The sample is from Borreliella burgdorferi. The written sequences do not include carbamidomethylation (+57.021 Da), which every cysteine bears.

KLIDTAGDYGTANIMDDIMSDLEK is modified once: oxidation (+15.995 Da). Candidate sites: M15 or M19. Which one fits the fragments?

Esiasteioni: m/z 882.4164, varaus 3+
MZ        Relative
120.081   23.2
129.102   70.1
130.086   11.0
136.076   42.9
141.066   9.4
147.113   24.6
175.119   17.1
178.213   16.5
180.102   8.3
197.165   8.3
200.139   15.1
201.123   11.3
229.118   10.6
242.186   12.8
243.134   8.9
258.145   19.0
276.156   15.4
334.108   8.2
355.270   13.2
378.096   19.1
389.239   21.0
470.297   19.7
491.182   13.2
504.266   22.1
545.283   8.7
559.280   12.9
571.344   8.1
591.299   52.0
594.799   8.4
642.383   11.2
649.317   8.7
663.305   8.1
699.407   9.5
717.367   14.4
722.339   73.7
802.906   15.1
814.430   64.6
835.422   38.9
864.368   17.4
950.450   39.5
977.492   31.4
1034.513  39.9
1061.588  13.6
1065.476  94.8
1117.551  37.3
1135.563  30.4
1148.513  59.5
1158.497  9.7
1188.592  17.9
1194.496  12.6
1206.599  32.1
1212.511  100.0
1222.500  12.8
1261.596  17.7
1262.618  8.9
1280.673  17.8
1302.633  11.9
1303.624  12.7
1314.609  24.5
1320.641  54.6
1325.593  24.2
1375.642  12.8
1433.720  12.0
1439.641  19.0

The residue carrying it is M15: KLIDTAGDYGTANIM(+15.99)DDIMSDLEK. Evidence: y6 at 722.339, y8 at 950.450 and y9 at 1065.476. Fits M15. Does not fit M19.

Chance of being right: 99%
Peak identities: 147.113 (y1) | 276.156 (y2) | 389.239 (y3) | 504.266 (y4) | 591.299 (y5) | 722.339 (y6) | 835.422 (y7) | 950.450 (y8) | 1065.476 (y9) | 1212.511 (y10) | 1325.593 (y11) | 663.305 (y11^2+) | 1439.641 (y12) | 242.186 (b2) | 355.270 (b3) | 470.297 (b4) | 571.344 (b5) | 642.383 (b6) | 699.407 (b7) | 814.430 (b8) | 977.492 (b9) | 1034.513 (b10) | 1135.563 (b11) | 1206.599 (b12) | 1320.641 (b13) | 1433.720 (b14) | 717.367 (b14^2+) | 129.102 (y1-18) | 130.086 (y1-17) | 258.145 (y2-18) | 1148.513 (y10-64) | 1194.496 (y10-18) | 1261.596 (y11-64) | 1375.642 (y12-64) | 1117.551 (b11-18) | 559.280 (b11-18^2+) | 1188.592 (b12-18) | 594.799 (b12-18^2+) | 1302.633 (b13-18) | 1303.624 (b13-17) | 201.123 (int(ID-28)) | 229.118 (int(ID)) | 243.134 (int(LE)) | 334.108 (int(MSD)) | 378.096 (int(M(+15.99)DD)) | 491.182 (int(IM(+15.99)DD)) | 136.076 (imm. Y) | 1262.618 (y11-64 isotope)